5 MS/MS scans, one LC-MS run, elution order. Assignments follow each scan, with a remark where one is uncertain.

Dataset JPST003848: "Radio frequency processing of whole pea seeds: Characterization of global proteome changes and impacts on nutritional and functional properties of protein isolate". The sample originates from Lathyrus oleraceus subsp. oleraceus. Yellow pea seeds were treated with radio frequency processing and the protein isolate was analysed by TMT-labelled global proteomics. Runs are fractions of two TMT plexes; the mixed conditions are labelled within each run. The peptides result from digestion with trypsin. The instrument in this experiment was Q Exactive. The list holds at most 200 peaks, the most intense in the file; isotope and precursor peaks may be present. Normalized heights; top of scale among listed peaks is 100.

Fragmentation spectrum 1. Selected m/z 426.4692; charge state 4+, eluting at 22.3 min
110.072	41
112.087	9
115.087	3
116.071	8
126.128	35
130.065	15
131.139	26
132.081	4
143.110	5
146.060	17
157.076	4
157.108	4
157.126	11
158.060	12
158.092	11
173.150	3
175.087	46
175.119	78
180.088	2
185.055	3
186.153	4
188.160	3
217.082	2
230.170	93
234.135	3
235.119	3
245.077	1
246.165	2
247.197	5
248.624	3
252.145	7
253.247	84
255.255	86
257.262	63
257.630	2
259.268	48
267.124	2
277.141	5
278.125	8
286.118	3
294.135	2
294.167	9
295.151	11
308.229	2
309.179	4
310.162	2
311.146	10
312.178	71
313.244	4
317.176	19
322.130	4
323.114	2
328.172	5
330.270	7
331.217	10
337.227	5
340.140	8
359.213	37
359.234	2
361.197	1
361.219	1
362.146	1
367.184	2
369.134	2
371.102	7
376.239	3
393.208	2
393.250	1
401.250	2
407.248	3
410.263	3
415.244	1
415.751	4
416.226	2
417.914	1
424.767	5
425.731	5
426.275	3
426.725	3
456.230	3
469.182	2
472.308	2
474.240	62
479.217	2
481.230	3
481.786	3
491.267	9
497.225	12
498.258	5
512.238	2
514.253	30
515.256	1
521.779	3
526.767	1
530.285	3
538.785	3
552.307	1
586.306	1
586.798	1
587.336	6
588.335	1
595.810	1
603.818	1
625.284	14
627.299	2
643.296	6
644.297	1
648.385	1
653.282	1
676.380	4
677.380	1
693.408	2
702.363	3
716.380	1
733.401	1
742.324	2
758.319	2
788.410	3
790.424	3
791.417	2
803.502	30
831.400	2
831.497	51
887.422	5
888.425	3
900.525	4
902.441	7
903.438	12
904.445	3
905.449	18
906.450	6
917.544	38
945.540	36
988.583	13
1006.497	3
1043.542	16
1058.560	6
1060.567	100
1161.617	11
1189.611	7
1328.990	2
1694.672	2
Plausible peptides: {"(+229.16)-EDK(+229.16)NDEW(+15.99)HR": 0.75}
Observed mass: 1701.848 Da
Labelled peaks: 110.072 imm. H | 112.087 imm. R-NH3 | 126.128 reporter ion | 131.139 reporter ion | 157.108 y_1-H2O | 158.092 y_1-NH3 | 175.119 y_1 | 217.082 internal DE-CO | 230.170 intact tag | 245.077 internal DE | 257.630 y_3²⁺ | 294.167 y_2-H2O | 295.151 y_2-NH3 | 312.178 y_2 | 331.217 a_1 | 340.140 internal W(+15.99)H | 359.213 b_1 | 407.248 b_3-H2O²⁺ | 456.230 b_2-H2O | 469.182 internal EW(+15.99)H | 472.308 internal K(+229.16)N | 474.240 b_2 | 497.225 y_3-NH3 | 514.253 y_3 | 515.256 y_3 M+1 | 521.779 b_5-H2O²⁺ | 586.306 b_6-H2O²⁺ | 586.798 b_6-NH3²⁺ | 587.336 internal DK(+229.16)N | 588.335 internal DK(+229.16)N M+1 | 625.284 y_4-H2O | 643.296 y_4 | 644.297 y_4 M+1 | 702.363 internal DK(+229.16)ND | 716.380 internal K(+229.16)NDE | 758.319 y_5 | 803.502 a_3 | 831.497 b_3 | 917.544 a_4 | 945.540 b_4 | 1043.542 b_5-NH3 | 1060.567 b_5 | 1161.617 a_6 | 1189.611 b_6

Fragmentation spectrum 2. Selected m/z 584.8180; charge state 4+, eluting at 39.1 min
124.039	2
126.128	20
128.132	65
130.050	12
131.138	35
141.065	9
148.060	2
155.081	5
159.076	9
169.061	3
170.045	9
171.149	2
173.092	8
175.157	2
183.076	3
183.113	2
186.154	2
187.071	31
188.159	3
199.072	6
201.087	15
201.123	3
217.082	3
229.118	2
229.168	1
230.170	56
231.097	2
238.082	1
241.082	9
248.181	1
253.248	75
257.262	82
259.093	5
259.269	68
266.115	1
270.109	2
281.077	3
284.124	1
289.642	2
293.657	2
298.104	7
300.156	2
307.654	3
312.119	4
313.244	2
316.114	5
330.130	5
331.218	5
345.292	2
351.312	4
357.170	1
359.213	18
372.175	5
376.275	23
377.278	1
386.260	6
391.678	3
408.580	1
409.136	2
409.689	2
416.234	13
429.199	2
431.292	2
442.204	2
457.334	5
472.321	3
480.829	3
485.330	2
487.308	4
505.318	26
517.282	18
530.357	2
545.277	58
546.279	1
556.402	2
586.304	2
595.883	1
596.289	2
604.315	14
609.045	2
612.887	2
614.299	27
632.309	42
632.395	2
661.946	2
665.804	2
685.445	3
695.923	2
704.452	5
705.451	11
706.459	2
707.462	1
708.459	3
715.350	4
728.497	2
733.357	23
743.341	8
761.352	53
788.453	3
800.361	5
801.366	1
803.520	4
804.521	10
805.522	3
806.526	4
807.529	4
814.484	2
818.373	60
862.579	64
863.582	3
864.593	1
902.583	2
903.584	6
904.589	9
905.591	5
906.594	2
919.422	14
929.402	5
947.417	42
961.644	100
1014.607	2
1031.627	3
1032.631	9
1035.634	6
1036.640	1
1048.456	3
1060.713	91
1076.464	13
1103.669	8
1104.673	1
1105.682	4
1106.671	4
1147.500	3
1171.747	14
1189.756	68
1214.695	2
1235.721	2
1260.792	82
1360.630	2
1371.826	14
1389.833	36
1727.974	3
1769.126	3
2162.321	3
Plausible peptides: {"(+229.16)-ESEGEGEEAEVVK(+229.16)EK(+229.16)": 0.99}
PTMs: a TMT 6/10/11-plex tag on the N-terminus, a TMT 6/10/11-plex tag on K13 and a TMT 6/10/11-plex tag on K15; Calculated mass: 2335.2363 Da; Error: +2.8 ppm; Bonds covered: 12 of 14; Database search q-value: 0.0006; Observed mass: 2335.243 Da; Order taken from the database: S2-G4
Labelled peaks: 126.128 reporter ion | 128.132 reporter ion | 131.138 reporter ion | 159.076 internal EG-CO | 169.061 internal EG-H2O | 173.092 internal EA-CO | 183.076 internal EA-H2O | 187.071 internal EG | 199.072 internal SE-H2O | 201.087 internal EA | 201.123 internal EV-CO | 217.082 internal SE | 229.118 internal EV | 230.170 intact tag | 231.097 internal EE-CO | 241.082 internal EE-H2O | 259.093 internal EE | 298.104 internal EGE-H2O | 300.156 internal AEV | 312.119 internal EEA-H2O | 316.114 internal EGE | 330.130 internal EEA | 331.218 a_1 | 359.213 b_1 | 376.275 y_1 | 377.278 y_1 M+1 | 429.199 internal EAEV | 457.334 internal VK(+229.16) | 472.321 y_4-H2O²⁺ | 487.308 y_2-H2O | 505.318 y_2 | 556.402 internal VVK(+229.16) | 604.315 a_4 | 614.299 b_4-H2O | 632.309 b_4 | 685.445 internal EVVK(+229.16) | 733.357 a_5 | 743.341 b_5-H2O | 761.352 b_5 | 788.453 y_10²⁺ | 800.361 b_6-H2O | 801.366 b_6-H2O M+1 | 818.373 b_6 | 862.579 y_3 | 863.582 y_3 M+1 | 864.593 y_3 M+2 | 919.422 a_7 | 929.402 b_7-H2O | 947.417 b_7 | 961.644 y_4 | 1060.713 y_5 | 1076.464 b_8 | 1147.500 b_9 | 1171.747 y_6-H2O | 1189.756 y_6 | 1260.792 y_7 | 1371.826 y_8-H2O | 1389.833 y_8

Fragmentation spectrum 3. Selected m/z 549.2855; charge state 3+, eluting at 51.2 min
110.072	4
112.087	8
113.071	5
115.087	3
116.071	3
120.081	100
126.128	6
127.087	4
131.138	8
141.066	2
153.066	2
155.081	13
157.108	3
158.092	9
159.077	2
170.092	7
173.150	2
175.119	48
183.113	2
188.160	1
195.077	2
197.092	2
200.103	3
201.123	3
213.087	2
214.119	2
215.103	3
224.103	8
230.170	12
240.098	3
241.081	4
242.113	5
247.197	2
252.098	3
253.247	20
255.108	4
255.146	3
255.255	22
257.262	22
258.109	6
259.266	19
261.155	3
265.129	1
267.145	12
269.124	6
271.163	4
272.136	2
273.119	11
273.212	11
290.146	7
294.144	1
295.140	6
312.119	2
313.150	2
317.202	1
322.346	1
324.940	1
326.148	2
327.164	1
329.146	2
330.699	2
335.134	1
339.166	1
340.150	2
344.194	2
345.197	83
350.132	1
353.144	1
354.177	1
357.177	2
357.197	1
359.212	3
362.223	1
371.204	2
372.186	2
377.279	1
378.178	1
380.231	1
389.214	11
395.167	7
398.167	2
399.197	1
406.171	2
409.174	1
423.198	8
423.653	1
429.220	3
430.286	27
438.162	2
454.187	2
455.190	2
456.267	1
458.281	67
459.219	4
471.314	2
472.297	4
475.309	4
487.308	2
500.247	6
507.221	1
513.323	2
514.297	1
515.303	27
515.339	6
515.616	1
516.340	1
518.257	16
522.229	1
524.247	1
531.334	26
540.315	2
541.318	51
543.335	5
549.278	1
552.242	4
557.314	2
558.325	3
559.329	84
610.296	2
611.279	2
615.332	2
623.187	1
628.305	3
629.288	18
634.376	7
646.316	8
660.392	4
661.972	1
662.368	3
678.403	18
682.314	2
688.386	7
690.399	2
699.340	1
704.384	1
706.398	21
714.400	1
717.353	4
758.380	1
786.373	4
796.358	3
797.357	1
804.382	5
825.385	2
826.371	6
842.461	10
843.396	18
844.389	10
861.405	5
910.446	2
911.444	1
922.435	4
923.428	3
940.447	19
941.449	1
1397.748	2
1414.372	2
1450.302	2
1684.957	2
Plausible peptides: not identified
Observed mass: 1644.835 Da

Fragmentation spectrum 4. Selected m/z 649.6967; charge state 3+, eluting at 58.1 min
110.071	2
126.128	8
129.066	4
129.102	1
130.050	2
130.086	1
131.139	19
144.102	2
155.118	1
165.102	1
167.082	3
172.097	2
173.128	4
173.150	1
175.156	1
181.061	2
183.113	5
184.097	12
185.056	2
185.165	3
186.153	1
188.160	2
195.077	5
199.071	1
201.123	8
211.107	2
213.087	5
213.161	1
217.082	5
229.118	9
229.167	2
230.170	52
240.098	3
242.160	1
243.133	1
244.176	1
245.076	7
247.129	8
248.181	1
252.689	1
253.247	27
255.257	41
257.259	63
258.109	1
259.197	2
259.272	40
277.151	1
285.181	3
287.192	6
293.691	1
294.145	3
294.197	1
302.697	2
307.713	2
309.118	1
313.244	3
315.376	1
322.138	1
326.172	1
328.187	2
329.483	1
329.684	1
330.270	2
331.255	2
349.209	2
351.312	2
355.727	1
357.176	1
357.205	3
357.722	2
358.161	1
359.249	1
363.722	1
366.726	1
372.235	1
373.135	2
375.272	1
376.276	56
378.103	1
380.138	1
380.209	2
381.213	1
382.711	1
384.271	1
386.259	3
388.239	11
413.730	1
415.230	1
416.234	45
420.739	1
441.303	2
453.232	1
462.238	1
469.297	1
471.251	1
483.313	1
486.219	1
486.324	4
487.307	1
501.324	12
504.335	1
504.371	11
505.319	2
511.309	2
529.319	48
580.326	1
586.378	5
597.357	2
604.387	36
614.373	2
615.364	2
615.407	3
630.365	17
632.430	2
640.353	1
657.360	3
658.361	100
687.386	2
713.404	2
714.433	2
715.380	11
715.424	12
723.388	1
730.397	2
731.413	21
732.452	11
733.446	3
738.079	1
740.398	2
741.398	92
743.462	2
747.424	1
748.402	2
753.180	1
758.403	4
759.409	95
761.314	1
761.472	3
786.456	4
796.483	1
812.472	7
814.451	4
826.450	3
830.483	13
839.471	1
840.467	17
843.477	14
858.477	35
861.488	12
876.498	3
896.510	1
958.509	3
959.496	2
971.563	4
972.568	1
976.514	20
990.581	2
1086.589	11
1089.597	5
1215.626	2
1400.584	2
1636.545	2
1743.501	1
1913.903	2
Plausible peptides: {"(+229.16)-GELETVLDEQK(+100.02)K(+229.16)": 0.90}
PTMs: a TMT 6/10/11-plex tag on the N-terminus, succinylation on K11 and a TMT 6/10/11-plex tag on K12; Calculated mass: 1946.0614 Da; Error: +3.5 ppm; Bonds covered: 11 of 11; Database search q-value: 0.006; Observed mass: 1946.068 Da; Order taken from the database: none
Labelled peaks: 126.128 reporter ion | 131.139 reporter ion | 173.128 internal TV-CO | 183.113 internal TV-H2O | 185.165 internal VL-CO | 201.123 internal TV | 213.161 internal VL | 217.082 internal DE-CO | 229.118 internal LD | 230.170 intact tag | 240.098 internal EQ-H2O | 243.133 internal EL | 245.076 internal DE | 258.109 internal EQ | 259.197 a_1 | 287.192 b_1 | 302.697 y_2²⁺ | 328.187 internal VLD | 357.176 internal QK(+100.02) | 358.161 internal LDE | 359.249 y_1-NH3 | 366.726 y_3²⁺ | 373.135 internal DEQ | 376.276 y_1 | 388.239 a_2 | 416.234 b_2 | 486.219 internal EQK(+100.02) | 501.324 a_3 | 511.309 b_3-H2O | 529.319 b_3 | 586.378 y_2-H2O | 604.387 y_2 | 630.365 a_4 | 640.353 b_4-H2O | 658.361 b_4 | 714.433 y_3-H2O | 715.424 y_3-NH3 | 731.413 a_5 | 732.452 y_3 | 741.398 b_5-H2O | 759.409 b_5 | 830.483 a_6 | 840.467 b_6-H2O | 843.477 y_4-H2O | 858.477 b_6 | 861.488 y_4 | 958.509 y_5-H2O | 959.496 y_5-NH3 | 971.563 b_7 | 972.568 b_7 M+1 | 976.514 y_5 | 1086.589 b_8 | 1089.597 y_6 | 1215.626 b_9

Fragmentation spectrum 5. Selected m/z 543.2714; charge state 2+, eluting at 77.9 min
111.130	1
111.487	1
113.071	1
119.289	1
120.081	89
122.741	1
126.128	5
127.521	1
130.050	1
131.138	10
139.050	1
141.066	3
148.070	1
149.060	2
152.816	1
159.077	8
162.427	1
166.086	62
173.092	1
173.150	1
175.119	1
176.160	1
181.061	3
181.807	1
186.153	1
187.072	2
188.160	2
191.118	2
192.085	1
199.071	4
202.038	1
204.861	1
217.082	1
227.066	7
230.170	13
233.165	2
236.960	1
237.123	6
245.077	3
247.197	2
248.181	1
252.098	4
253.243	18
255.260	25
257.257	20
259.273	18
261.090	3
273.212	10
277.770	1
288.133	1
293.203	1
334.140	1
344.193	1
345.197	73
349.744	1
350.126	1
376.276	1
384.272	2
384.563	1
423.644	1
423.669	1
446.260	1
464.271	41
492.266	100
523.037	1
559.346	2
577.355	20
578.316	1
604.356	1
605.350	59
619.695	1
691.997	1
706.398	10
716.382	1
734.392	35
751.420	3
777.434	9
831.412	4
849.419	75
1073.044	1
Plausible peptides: {"(+229.16)-DFLEDAF": 0.98}
PTMs: a TMT 6/10/11-plex tag on the N-terminus; Calculated mass: 1084.5280 Da; Error: +0.2 ppm; Bonds covered: 6 of 6; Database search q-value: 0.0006; Observed mass: 1084.528 Da; Order taken from the database: none
Labelled peaks: 120.081 imm. F | 126.128 reporter ion | 131.138 reporter ion | 159.077 internal DA-CO | 166.086 y_1 | 187.072 internal DA | 217.082 internal ED-CO | 227.066 internal ED-H2O | 230.170 intact tag | 237.123 y_2 | 245.077 internal ED | 334.140 y_3-H2O | 345.197 b_1 | 464.271 a_2 | 492.266 b_2 | 577.355 a_3 | 605.350 b_3 | 706.398 a_4 | 716.382 b_4-H2O | 734.392 b_4 | 831.412 b_5-H2O | 849.419 b_5